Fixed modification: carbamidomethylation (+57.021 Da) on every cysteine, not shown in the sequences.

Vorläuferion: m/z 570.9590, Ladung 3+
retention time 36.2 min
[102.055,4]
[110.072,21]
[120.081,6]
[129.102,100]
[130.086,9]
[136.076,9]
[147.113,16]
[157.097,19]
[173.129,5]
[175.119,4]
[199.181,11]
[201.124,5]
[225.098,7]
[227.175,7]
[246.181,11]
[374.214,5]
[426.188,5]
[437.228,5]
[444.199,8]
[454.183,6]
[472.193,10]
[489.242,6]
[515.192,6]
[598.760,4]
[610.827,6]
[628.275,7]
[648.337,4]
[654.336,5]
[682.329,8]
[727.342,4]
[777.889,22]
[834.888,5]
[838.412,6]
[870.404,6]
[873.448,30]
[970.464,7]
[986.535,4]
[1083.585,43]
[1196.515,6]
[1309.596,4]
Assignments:
ion	m/z
y1 +K	147.113
y2 +V	246.181
y5 +CEI	648.337
y7 +PQ	873.448
y7 2+	437.228
y8 +L	986.535
y9 +P	1083.585
y10 2+ +H	610.827
y11 2+ +S	654.336
y13 2+ +GW[Trp->Kynurenin]	777.889
b2 +GV	157.097
b8	838.412
y1-NH3	130.086
a2	129.102
SH internal	225.098
GW[Trp->Kynurenin]SH internal	472.193
PQCE internal	515.192
PQCEI internal	628.275
PQCEIV internal	727.342
imm(E)	102.055
imm(H)	110.072
Potential peptides: {"GVGW[Trp->Kynurenin]SHPLPQCEIVK": "85%"}
Modified residues: oxidation to kynurenine on W4; Elemental formula: C76H119N21O22S; Calculated monoisotopic mass: 1709.8559 Da; Explained intensity: 74%; Bond coverage: 9 of 14; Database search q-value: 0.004; Protein: C4b-binding protein alpha chain (C4BPA, P04003); Position in protein: 160-174; Residues whose order the peaks leave open: G1-V2, G3-W4, P9-Q10, C11-I13

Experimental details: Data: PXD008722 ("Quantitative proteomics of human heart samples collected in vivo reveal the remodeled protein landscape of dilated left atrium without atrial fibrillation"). Source organism: Homo sapiens. Conditions of this sample: material: right atrium biopsy; clinical group: mitral valve regurgitation; fraction: 10. Proteolytic enzyme: trypsin. Mass spectrometer: Q Exactive. Fragmentation method: HCD.